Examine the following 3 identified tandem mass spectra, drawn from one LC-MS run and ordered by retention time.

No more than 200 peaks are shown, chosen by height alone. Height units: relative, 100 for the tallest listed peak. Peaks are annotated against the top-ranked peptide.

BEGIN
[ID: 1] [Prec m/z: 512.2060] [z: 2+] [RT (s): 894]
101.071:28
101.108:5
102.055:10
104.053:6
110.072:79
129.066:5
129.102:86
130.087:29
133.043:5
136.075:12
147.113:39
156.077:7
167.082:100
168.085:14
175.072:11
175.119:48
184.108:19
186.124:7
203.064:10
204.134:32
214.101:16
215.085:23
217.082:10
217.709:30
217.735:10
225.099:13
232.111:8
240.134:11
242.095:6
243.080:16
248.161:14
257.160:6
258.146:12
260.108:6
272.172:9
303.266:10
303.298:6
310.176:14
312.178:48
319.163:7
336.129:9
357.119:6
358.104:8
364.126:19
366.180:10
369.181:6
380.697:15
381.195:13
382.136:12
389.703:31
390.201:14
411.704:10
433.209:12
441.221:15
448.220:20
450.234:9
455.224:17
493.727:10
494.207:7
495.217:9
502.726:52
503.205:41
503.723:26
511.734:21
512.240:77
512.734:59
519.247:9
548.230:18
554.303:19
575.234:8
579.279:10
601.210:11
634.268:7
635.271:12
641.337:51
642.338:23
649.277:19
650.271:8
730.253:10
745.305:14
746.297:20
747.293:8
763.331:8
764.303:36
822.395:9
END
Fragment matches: 147.113 is y1 +K, 204.134 is y2 +G, 319.163 is y3 +D, 433.209 is y4 +N, 548.230 is y5 +N[Deamidated], 649.277 is y6 +T, 764.303 is y7 +D, 260.108 is b2 +QM, 129.102 is y1-H2O, 130.087 is y1-NH3, 186.124 is y2-H2O, 746.297 is y7-H2O, 242.095 is b2-H2O, 243.080 is b2-NH3, 357.119 is b3-H2O, 358.104 is b3-NH3, 101.071 is a1, 232.111 is a2, 503.205 is prec-H2O(2+), 101.108 is K immonium, 104.053 is M immonium
Match: QMDTN[Deamidated]NDGK
ID confidence: 90%
Alternative assignments: QMDTNN[Deamidated]DGK - 10%
Same sequence; the site is what is uncertain.
Calculated mass: 1022.3975 Da

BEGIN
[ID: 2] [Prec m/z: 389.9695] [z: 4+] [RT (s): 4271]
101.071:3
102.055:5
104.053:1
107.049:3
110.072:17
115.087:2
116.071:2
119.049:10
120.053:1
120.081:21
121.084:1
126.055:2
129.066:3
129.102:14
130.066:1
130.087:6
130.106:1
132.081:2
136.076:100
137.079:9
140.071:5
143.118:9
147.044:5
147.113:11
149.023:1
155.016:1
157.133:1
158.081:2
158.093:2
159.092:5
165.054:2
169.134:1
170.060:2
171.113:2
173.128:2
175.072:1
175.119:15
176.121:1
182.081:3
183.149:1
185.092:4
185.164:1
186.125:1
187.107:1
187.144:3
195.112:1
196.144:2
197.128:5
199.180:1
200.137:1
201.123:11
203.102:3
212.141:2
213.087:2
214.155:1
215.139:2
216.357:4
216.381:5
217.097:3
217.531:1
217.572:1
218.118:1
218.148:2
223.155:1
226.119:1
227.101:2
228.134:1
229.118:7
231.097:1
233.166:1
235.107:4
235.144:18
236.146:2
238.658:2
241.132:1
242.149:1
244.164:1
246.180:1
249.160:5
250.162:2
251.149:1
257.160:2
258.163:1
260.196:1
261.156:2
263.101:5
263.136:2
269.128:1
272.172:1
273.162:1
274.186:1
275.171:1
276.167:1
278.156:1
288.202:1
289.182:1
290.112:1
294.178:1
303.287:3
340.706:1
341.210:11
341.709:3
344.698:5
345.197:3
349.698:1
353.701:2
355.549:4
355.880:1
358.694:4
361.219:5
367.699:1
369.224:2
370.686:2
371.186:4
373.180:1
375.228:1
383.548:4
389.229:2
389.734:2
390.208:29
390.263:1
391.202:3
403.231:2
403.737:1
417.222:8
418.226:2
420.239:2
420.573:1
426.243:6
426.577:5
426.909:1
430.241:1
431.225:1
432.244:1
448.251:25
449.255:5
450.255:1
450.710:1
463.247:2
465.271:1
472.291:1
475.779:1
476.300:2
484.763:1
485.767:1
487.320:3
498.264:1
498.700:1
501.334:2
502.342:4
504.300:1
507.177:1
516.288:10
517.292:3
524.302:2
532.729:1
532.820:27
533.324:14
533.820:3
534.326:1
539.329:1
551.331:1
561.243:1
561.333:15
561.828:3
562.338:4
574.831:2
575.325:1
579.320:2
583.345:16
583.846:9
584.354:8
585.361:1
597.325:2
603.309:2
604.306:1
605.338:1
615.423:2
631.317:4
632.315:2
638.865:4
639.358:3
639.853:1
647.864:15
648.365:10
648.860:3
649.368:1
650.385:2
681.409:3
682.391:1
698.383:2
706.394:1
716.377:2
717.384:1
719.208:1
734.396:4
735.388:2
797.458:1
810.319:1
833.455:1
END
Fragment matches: 175.119 is y1 +R, 274.186 is y2 +V, 361.219 is y3 +S, 448.251 is y4 +S, 561.333 is y5 +I, 349.698 is y6(2+) +H, 797.458 is y7 +V, 532.820 is y9(2+) +PR[Methyl], 355.549 is y9(3+), 583.345 is y10(2+) +T, 647.864 is y11(2+) +E, 432.244 is y11(3+), 465.271 is y12(3+) +V, 263.136 is b2 +YV, 430.241 is b7(2+), 158.093 is y1-NH3, 257.160 is y2-NH3, 431.225 is y4-NH3, 475.779 is y8-NH3(2+), 524.302 is y9-NH3(2+), 574.831 is y10-NH3(2+), 638.865 is y11-H2O(2+), 639.358 is y11-NH3(2+), 235.144 is a2, 173.128 is internal-IS-CO, 175.072 is internal-SS, 187.107 is internal-SV, 201.123 is internal-IS, 203.102 is internal-ET-CO, 213.087 is internal-ET-H2O, 223.155 is internal-HI-CO, 229.118 is internal-VE, 231.097 is internal-ET, 251.149 is internal-HI, 369.224 is internal-TPR[Methyl], 498.264 is internal-ETPR[Methyl], 504.300 is internal-PR[Methyl]VH, 102.055 is E immonium, 110.072 is H immonium, 136.076 is Y immonium, 137.079 is Y immonium M+1, 176.121 is y1 M+1, 236.146 is a2 M+1, 355.880 is y9(3+) M+1, 449.255 is y4 M+1, 450.255 is y4 M+2, 533.324 is y9(2+) M+1, 562.338 is y5 M+1, 583.846 is y10(2+) M+1, 648.365 is y11(2+) M+1, 648.860 is y11(2+) M+2, 649.368 is y11(2+) M+3
Match: YVETPR[Methyl]VHISSVR
ID confidence: 85%
Calculated mass: 1555.8471 Da; Species: Homo sapiens

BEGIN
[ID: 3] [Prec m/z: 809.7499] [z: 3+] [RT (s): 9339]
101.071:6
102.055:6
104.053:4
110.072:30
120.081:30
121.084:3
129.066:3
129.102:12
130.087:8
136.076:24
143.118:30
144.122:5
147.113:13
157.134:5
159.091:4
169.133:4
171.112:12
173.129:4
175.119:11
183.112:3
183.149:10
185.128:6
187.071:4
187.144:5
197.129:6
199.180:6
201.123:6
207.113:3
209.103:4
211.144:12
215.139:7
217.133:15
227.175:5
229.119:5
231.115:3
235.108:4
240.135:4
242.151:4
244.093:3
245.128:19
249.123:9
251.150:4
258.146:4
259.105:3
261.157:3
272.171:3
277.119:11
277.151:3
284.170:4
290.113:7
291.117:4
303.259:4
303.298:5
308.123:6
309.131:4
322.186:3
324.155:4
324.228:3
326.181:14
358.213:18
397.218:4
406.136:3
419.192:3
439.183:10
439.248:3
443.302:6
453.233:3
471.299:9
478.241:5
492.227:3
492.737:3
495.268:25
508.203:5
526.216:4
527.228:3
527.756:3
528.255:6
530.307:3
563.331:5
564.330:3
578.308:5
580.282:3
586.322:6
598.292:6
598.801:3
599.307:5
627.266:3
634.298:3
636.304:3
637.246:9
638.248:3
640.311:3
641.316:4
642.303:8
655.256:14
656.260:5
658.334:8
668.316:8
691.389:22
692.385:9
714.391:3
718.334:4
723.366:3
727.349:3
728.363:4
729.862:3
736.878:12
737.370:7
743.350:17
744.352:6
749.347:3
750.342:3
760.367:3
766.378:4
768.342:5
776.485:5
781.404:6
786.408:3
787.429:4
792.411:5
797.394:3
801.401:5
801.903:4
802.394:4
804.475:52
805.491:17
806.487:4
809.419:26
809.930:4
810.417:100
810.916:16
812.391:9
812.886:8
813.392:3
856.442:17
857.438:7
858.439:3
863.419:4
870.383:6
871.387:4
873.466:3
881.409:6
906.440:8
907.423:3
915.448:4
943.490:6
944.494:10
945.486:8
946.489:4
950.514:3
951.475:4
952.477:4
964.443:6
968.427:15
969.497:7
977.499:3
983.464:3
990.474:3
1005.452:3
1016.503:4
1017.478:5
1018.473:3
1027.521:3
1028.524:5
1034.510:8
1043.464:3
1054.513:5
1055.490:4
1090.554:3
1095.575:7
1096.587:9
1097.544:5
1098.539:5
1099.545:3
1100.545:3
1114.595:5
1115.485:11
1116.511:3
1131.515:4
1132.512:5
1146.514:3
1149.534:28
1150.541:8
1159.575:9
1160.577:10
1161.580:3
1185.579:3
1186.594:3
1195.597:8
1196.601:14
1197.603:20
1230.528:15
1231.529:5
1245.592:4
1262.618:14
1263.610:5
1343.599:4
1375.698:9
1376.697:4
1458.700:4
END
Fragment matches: 326.181 is y3 +HLG, 397.218 is y4 +A, 528.255 is y5 +M, 642.303 is y6 +N, 743.350 is y7 +T, 856.442 is y8 +I, 1185.579 is y11 +SEI, 812.391 is y15(2+), 227.175 is b2 +LI, 563.331 is b5 +QHA, 691.389 is b6 +Q, 804.475 is b7 +I, 1458.700 is b13, 729.862 is b13(2+), 786.408 is b14(2+) +I, 171.112 is y2-H2O, 199.180 is a2, 101.071 is Q immonium, 102.055 is E immonium, 104.053 is M immonium, 110.072 is H immonium, 564.330 is b5 M+1, 744.352 is y7 M+1, 812.886 is y15(2+) M+1, 813.392 is y15(2+) M+2, 857.438 is y8 M+1, 858.439 is y8 M+2
Match: LIQHAQIPPEDSEIITNMAHLG
ID confidence: 90%
Calculated mass: 2426.2264 Da; Species: Homo sapiens

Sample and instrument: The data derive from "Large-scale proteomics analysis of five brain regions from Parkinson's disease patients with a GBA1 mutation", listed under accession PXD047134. Biological source: Homo sapiens. Tissue lysed in 5% SDS, S-Trap digestion with trypsin, nanoUPLC C18 (T3 HSS) 150 min gradient, Q Exactive HFX, data-dependent acquisition Top20. Sample conditions: material: brain tissue; clinical group: idiopathic Parkinson's disease. Digest: trypsin. Tandem mass spectra were obtained by HCD.